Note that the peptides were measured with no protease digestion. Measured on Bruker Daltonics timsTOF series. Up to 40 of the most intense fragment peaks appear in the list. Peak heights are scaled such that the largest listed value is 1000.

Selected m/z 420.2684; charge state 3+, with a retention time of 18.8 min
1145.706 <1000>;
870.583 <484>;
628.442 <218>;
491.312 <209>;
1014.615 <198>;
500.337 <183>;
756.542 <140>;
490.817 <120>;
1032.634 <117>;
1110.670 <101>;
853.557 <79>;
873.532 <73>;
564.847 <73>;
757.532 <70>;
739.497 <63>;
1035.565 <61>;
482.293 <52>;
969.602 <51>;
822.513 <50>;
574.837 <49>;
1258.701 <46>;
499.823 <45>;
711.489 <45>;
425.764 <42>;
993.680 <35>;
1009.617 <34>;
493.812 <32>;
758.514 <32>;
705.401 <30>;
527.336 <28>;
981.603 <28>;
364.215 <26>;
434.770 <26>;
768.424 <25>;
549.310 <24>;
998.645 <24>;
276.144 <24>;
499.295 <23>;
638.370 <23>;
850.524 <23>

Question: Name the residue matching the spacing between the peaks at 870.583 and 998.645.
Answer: Taking the difference yields 128.062, in agreement with glutamine (Q), residue mass 128.059.

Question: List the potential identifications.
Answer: IFQNKKRVLL (0.99)

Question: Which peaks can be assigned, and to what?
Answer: 1145.706 is y9+ | 870.583 is y7+ | 628.442 is y5+ | 491.312 is y8-NH3++ | 1014.615 is b8+ | 756.542 is y6+ | 1110.670 is b9-NH3+ | 853.557 is y7-NH3+ | 564.847 is y9-NH3++ | 499.823 is y8++ | 527.336 is internal NKKR | 981.603 is y8-NH3+ | 998.645 is y8+ | 499.295 is b8-NH3++

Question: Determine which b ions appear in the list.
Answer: b8.

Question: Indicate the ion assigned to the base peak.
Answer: That's y9+ at m/z 1145.706, in other words the last 9 residues (FQNKKRVLL), charge 1+.

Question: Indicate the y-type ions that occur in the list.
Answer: y5, y6, y7, y8 and y9.